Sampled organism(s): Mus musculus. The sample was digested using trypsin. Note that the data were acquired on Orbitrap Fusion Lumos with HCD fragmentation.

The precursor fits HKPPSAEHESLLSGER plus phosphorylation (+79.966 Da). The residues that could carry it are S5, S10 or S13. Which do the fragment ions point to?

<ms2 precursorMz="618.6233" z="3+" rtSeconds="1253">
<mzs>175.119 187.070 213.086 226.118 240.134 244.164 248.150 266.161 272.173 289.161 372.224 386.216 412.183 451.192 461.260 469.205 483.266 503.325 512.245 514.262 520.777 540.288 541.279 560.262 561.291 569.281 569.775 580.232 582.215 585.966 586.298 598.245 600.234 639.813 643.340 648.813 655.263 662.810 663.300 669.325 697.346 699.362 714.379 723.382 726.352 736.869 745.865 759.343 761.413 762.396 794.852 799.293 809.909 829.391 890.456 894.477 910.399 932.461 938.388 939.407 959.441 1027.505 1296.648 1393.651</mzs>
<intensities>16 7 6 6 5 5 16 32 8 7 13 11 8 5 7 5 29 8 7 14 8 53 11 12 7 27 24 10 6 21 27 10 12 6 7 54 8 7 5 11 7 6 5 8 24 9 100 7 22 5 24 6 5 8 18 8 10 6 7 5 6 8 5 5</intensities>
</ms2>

Compatible with y9²⁺ at 514.262, y7 at 761.413 and y8 at 890.456: S5. Not compatible: S10. The ions y9²⁺ at 514.262, y7 at 761.413 and y8 at 890.456 fit S5 and not S13. It is on S5, making the peptide HKPPS[Phospho]AEHESLLSGER.

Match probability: 99%
Peak identities:
ion	m/z
y1	175.119
int. GE	187.070
b2-H2O	248.150
b2	266.161
y9²⁺	514.262
y10-H2O²⁺	569.775
parent-H3PO4³⁺	585.966
parent-H3PO4³⁺ 13C	586.298
y12-H3PO4²⁺	648.813
y14-H3PO4²⁺	745.865
y7	761.413
y14²⁺	794.852
y15-H3PO4²⁺	809.909
y8	890.456